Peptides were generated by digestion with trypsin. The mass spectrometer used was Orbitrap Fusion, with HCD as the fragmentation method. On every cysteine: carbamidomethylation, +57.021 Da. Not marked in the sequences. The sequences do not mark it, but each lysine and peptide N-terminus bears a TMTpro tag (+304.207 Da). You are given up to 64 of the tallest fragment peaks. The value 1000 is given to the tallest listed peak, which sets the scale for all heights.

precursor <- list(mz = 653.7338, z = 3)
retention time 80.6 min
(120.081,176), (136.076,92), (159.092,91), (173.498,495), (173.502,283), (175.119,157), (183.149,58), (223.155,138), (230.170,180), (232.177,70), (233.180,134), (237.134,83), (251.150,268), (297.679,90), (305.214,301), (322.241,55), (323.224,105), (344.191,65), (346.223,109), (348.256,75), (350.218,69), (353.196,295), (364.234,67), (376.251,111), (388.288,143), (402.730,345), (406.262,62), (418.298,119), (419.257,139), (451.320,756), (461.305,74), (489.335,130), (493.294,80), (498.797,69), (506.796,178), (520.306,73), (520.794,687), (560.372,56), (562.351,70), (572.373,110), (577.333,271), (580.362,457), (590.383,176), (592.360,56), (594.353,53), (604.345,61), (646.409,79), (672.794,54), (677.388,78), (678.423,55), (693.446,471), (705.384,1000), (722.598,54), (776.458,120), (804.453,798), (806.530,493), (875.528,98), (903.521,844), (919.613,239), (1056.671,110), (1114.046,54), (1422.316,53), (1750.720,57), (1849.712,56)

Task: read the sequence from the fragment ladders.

The precursor at m/z 653.7338 with charge 3+ has a neutral mass of 1958.180 Da.

y series, read from the C-terminus, starting from water plus a proton (19.018):
y1 451.320: +432.302 = K(+304.21)
y2 580.362: +129.042 = E
y3 693.446: +113.084 = L/I
y4 806.530: +113.084 = L/I
y5 919.613: +113.083 = L/I
y6 1056.671: +137.058 = H
Step from the final y ion to the whole peptide (MH+): 902.52 = residues left unassigned

Reading from the N-terminal end, the b series starts at a proton (1.007):
b1 419.257: +418.250 = N with the terminal +304.21
b2 520.306: +101.049 = T
b4 705.384: +185.078 = perhaps A + N, or G + Q (order unknown)
b5 804.453: +99.069 = V
b6 903.521: +99.068 = V

These singly charged ions give only part of the sequence: NT(185.078 Da)VVHLLLEK. Any L could be I.

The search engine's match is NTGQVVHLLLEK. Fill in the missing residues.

185.078 Da is GQ, whose residues add up to 185.080.
Calculated mass 1958.181 Da; observed 1958.180 Da.

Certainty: secure
Peaks accounted for:
223.155  HL-28 internal
237.134  VH internal
251.150  HL internal
305.214  intact tag
350.218  VHL internal
364.234  HLL internal
419.257  b1
451.320  y1
520.306  b2
520.794  b7^2
562.351  y2-18
580.362  y2
677.388  a4
693.446  y3
705.384  b4
776.458  a5
804.453  b5
806.530  y4
875.528  a6
903.521  b6
919.613  y5
1056.671  y6